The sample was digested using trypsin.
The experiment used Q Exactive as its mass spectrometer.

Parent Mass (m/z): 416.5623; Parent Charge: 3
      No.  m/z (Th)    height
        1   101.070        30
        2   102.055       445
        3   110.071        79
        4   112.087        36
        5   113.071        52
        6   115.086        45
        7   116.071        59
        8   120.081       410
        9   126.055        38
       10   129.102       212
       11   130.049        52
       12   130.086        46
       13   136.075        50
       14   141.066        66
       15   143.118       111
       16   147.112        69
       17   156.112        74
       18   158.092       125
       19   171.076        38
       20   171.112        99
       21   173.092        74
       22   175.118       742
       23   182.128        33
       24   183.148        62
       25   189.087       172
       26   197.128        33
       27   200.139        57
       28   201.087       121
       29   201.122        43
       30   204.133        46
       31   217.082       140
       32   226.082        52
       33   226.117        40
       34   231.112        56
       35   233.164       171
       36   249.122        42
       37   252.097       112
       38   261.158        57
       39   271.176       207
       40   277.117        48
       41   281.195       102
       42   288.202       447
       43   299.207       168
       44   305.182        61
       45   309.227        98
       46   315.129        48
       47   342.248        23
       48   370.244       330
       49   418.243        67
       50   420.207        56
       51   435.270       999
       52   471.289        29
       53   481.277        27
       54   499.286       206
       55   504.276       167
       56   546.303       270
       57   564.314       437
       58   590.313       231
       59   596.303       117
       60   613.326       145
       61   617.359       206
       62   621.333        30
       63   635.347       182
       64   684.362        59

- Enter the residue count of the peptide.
  Residues: 11.

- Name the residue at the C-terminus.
  Arginine (R).

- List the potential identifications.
  KAVAENAEFIR
Reliability: high
Runners-up: nothing close

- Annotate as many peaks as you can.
  imm(E) (102.055); imm(R-NH3) (112.087); imm(F) (120.081); internal AV-CO (143.118); y1-NH3 (158.092); internal AV (171.112); internal AE-CO (173.092); y1 (175.118); b2-H2O (182.128); b2 (200.139); internal AE (201.087); internal FI-CO (233.164); internal EF-CO (249.122); internal FI (261.158); y2-NH3 (271.176); internal EF (277.117); b3-H2O (281.195); y2 (288.202); b3 (299.207); internal AEN (315.129); a4 (342.248); b4 (370.244); y3-NH3 (418.243); y3 (435.270); a5 (471.289); b5-H2O (481.277); b5 (499.286); y4-H2O (546.303); y4 (564.314); b6-NH3 (596.303); b6 (613.326); y5 (635.347); b7 (684.362)

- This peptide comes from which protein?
  Selenium metabolism protein SsnA (HMPREF9195_02063, A0AA87NQC9, Treponema medium), residues 170 to 180.